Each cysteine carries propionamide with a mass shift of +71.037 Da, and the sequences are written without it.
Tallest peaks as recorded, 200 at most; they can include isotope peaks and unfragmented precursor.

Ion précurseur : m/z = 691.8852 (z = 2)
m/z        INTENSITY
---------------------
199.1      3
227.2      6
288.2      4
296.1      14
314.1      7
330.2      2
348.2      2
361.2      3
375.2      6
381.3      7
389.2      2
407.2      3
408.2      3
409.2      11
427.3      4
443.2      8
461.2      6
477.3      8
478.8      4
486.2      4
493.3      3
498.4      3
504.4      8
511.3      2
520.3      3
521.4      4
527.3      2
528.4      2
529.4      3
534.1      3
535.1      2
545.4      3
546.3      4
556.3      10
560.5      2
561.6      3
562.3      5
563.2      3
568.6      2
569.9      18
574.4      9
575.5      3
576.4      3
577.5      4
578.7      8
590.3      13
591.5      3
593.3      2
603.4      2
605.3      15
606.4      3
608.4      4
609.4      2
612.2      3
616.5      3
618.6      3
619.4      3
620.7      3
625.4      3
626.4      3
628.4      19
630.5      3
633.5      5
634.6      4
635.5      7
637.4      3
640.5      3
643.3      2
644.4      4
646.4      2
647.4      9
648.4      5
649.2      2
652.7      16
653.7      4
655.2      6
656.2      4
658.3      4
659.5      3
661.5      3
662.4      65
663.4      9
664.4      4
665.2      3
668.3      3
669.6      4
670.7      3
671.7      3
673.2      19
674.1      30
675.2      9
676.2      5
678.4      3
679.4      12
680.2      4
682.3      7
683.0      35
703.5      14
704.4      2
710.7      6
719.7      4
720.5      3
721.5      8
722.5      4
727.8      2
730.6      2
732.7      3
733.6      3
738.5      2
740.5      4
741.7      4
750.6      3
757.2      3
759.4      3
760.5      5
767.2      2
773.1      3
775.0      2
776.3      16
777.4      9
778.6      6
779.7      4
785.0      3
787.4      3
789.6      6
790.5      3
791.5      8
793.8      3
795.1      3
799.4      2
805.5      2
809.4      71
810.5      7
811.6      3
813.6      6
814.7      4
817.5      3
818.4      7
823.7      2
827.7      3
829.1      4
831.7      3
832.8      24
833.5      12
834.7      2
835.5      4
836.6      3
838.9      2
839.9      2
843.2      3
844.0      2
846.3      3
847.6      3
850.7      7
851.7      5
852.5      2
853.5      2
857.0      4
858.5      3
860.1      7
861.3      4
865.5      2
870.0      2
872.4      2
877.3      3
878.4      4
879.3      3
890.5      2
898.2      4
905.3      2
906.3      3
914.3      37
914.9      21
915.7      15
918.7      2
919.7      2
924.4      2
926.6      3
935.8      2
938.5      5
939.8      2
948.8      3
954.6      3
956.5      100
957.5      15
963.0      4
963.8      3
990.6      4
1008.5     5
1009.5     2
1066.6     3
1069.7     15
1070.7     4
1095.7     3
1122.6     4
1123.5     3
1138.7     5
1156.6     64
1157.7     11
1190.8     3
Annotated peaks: 956.5 [y8], 809.4 [y7], 662.4 [y6], 1156.6 [y10], 683.0 [precursor-H2O++], 569.9 [y10-H2O++], 1069.7 [y9], 957.5 [y8 13C], 605.3 [y5], 296.1 [b3-H2O], 703.5 [b6-H2O], 409.2 [b4-H2O], 1157.7 [y10 13C], 556.3 [b5-H2O], 574.4 [b5], 663.4 [y6 13C], 504.4 [y4], 721.5 [b6], 791.5 [y7-H2O], 810.5 [y7 13C], 227.2 [b2], 375.2 [y3], 1008.5 [b9], 938.5 [y8-H2O], 644.4 [y6-H2O], 722.5 [b6 13C], 990.6 [b9-H2O], 288.2 [y2], 1070.7 [y9 13C], 606.4 [y5 13C], 1095.7 [b10], 575.5 [b5 13C], 704.4 [b6-H2O 13C], 1009.5 [b9 13C]
ID: ILSIFFGTESIR - 0.99
Share of listed intensity explained: 42%
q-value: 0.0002
Precursor neutral mass: 1381.756 Da

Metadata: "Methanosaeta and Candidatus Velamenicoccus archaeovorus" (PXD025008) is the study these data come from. Differential ultracentrifugation (10 000 S and 100 S), protein extraction, SDS-PAGE with 10 slices per lane, in-gel trypsin digestion, C18 ZipTip cleanup, Easy-nLC II nano-HPLC with LTQ Orbitrap Velos MS/MS. Experimental condition: run type: fraction series; organism: Methanosaeta and Candidatus Velamenicoccus archaeovorus (enrichment culture); material: cells; medium: methanogenic medium with limonene as carbon source; extract: 10 000 S pellet (10kS cells); fraction: gel slice 02. The proteins had been digested by trypsin. Acquisition: CID on LTQ Orbitrap Velos. Expect fragment mass errors of up to 0.5 m/z.